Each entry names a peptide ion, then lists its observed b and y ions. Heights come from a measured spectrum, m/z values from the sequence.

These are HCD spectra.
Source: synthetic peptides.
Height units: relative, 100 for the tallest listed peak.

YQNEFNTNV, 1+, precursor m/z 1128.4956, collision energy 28
232.129 18 y2
292.129 84 b2
333.177 25 y3
406.172 49 b3
447.220 14 y4
535.215 100 b4
594.288 30 y5
682.283 59 b5
796.326 31 b6
897.374 34 b7
1011.417 14 b8

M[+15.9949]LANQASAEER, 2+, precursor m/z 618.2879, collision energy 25
175.119 7 y1
261.127 79 b2
304.162 15 y2
332.164 49 b3
433.204 11 y3
446.207 13 b4
452.710 3 y8 2+
488.228 5 y9 2+
504.241 17 y4
544.770 3 y10 2+
574.265 21 b5
591.273 49 y5
645.302 9 b6
662.310 58 y6
732.334 2 b7
790.369 33 y7
803.372 2 b8
904.412 87 y8
932.414 2 b9
975.449 100 y9
1061.457 2 b10
1088.533 7 y10

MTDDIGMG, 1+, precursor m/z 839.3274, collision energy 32
207.080 6 y2
233.095 35 b2
264.101 4 y3
348.122 18 b3
377.185 4 y4
463.149 100 b4
576.233 5 b5
633.255 10 b6

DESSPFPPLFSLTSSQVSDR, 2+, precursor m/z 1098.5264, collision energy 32
175.119 5 y1
245.077 7 b2
332.109 2 b3
377.178 5 y3
419.141 2 b4
476.246 3 y4
516.194 2 b5
604.305 2 y5
663.262 3 b6
691.337 3 y6
718.873 4 y13 2+
767.399 100 y14 2+
778.369 5 y7
879.417 8 y8
889.460 2 y16 2+
932.976 2 y17 2+
970.452 1 b9
992.501 3 y9
1079.533 12 y10
1117.520 1 b10
1226.601 9 y11
1339.685 2 y12
1436.738 9 y13
1533.791 15 y14

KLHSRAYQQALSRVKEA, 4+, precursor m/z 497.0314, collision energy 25
492.772 100 b8 2+
581.980 33 y15 3+
619.674 22 y16 3+

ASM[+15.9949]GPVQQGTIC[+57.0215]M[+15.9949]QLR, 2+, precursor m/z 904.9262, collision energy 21
559.254 50 b6
687.313 50 b7
723.328 75 y5
723.863 50 y12 2+
752.374 75 y13 2+
815.372 50 b8
825.892 100 y14 2+
994.481 100 y8
1086.525 25 b11
1122.539 75 y9
1250.598 50 y10

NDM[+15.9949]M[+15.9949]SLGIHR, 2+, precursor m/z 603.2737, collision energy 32
175.119 62 y1
230.077 31 b2
312.178 70 y2
377.113 26 b3
425.262 15 y3
482.283 100 y4
488.739 40 y8 2+
524.148 11 b4
546.252 22 y9 2+
595.367 41 y5
611.180 4 b5
682.399 67 y6
829.435 34 y7
976.470 6 y8

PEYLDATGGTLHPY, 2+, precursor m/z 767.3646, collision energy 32
227.103 100 b2
279.134 65 y2
390.166 68 b3
416.193 19 y3
503.250 10 b4
529.277 3 y4
618.277 15 b5
628.301 4 b12 2+
630.325 2 y5
687.346 3 y6
689.314 5 b6
744.367 15 y7
790.362 3 b7
845.415 17 y8
916.452 17 y9
1005.452 3 b10
1031.479 31 y10
1118.536 3 b11
1144.563 17 y11
1255.595 10 b12
1307.627 19 y12
1436.669 5 y13

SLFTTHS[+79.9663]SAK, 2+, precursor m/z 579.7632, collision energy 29
147.113 25 y1
201.123 100 b2
218.150 4 y2
305.182 8 y3
348.192 23 b3
355.647 7 y6 2+
406.171 14 y7 2+
449.239 7 b4
472.180 10 y4
479.705 87 y8 2+
536.247 9 y9 2+
550.287 4 b5
609.239 12 y5
687.346 4 b6
710.287 34 y6
811.335 57 y7
941.376 5 b8
958.403 64 y8
1012.414 7 b9

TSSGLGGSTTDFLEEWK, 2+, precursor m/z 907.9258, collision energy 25
147.113 10 y1
189.087 7 b2
276.119 2 b3
333.140 18 b4
333.192 25 y2
446.225 29 b5
462.235 17 y3
503.246 7 b6
560.267 5 b7
591.277 25 y4
647.299 4 b8
685.317 4 y12 2+
704.361 12 y5
741.859 7 y13 2+
748.347 2 b9
770.370 12 y14 2+
813.886 27 y15 2+
849.395 2 b10
851.430 15 y6
857.402 3 y16 2+
964.422 4 b11
966.457 13 y7
1067.504 18 y8
1111.490 2 b12
1168.552 24 y9
1224.574 3 b13
1255.584 19 y10
1312.606 35 y11
1353.617 4 b14
1369.627 100 y12
1482.711 10 y13
1539.733 7 y14
1626.765 4 y15
1668.739 2 b16

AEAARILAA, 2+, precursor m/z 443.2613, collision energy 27
161.092 21 y2
201.087 38 b2
272.124 5 b3
306.677 3 b6 2+
363.219 4 b7 2+
398.737 2 b8 2+
499.262 4 b5
543.361 5 y5
612.346 13 b6
614.398 18 y6
685.436 100 y7
725.430 30 b7
796.468 11 b8
814.478 5 y8